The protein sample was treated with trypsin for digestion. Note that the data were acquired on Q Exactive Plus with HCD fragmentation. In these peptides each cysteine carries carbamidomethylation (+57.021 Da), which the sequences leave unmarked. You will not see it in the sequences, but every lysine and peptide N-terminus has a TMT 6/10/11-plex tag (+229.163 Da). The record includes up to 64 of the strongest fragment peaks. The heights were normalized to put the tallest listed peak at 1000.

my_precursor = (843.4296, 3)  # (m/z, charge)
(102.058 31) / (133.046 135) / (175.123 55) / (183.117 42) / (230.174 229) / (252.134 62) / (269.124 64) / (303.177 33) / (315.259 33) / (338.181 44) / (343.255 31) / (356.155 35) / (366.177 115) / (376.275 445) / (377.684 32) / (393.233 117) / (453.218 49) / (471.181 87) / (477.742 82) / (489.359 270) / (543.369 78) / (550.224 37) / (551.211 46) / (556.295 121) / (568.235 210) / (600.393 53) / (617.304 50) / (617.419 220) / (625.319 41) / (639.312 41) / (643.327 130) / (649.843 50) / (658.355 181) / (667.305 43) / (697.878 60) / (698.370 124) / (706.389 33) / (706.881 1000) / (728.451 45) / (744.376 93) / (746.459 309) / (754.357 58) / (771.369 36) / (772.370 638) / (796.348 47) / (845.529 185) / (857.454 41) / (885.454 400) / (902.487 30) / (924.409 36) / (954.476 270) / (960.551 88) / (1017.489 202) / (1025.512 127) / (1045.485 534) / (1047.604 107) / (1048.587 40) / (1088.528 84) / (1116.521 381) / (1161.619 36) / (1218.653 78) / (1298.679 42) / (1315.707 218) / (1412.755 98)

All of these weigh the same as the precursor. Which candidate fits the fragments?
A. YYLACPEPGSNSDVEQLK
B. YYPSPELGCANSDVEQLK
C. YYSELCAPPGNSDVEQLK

Answer: C

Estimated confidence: almost certain
Assigned peaks: 252.134 PPG internal, 269.124 PGN internal, 356.155 PGNS internal, 366.177 PPGN internal, 376.275 y1, 393.233 b1, 471.181 PGNSD internal, 489.359 y2, 556.295 b2, 568.235 PPGNSD internal, 600.393 y3-17, 617.419 y3, 625.319 b3-18, 643.327 b3, 649.843 y10-17^2, 658.355 y10^2, 697.878 y11-18^2, 698.370 y11-17^2, 706.881 y11^2, 728.451 y4-18, 744.376 a4, 746.459 y4, 754.357 b4-18, 772.370 b4, 845.529 y5, 857.454 a5, 885.454 b5, 960.551 y6, 1017.489 a6, 1045.485 b6, 1088.528 a7, 1116.521 b7, 1161.619 y8, 1218.653 y9, 1298.679 y10-17, 1315.707 y10, 1412.755 y11